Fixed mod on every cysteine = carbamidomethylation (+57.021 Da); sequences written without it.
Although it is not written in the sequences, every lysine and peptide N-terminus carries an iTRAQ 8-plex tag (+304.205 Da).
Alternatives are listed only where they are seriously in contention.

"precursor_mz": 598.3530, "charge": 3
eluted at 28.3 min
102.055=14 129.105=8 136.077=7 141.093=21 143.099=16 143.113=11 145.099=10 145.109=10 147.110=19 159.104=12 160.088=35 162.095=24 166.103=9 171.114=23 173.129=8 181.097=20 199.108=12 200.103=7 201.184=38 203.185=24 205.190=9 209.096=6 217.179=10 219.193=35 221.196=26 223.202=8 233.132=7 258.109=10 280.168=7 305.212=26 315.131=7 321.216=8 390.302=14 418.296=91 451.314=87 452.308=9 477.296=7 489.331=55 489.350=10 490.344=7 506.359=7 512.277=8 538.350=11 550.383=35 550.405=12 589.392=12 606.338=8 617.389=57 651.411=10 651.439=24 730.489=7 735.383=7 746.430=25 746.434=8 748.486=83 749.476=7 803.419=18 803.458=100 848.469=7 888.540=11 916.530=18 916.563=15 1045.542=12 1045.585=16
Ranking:
1. LAQEGLEPTVK (prob. 99%)
PTMs: only the fixed ones
Theoretical neutral mass: 1792.0556 Da
Organism: Mus musculus
Precursor neutral mass: 1792.037 Da
Order taken from the database: none
Fragment ions: y1 = 451.314, y2 = 550.383, y3 = 651.439, y4 = 748.486, b1 = 418.296, b2 = 489.331, b3 = 617.389, b4 = 746.434, b5 = 803.458, b6 = 916.530, b7 = 1045.585, y4-18 = 730.489, a1 = 390.302, a3 = 589.392, a6 = 888.540, internal GL = 171.114, internal PT-18 = 181.097, internal PT = 199.108, internal AQ = 200.103, internal QE = 258.109, internal QEG = 315.131, Imm-E = 102.055, tag ion = 305.212

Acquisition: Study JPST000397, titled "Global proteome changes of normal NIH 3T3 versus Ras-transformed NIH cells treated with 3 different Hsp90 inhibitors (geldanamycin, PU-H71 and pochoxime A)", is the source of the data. Sample source (organism): Mus musculus. Sample details: material: cultured fibroblast cells; time: 24 h treatment; medium: DMEM with 10% fetal bovine serum; mixed in run: normal NIH-3T3 and Ras-transformed NIH-3T3 cells treated with vehicle (DMSO), geldanamycin, PU-H71 or pochoxime A. Digestion protease: trypsin. MS used: TripleTOF 5600.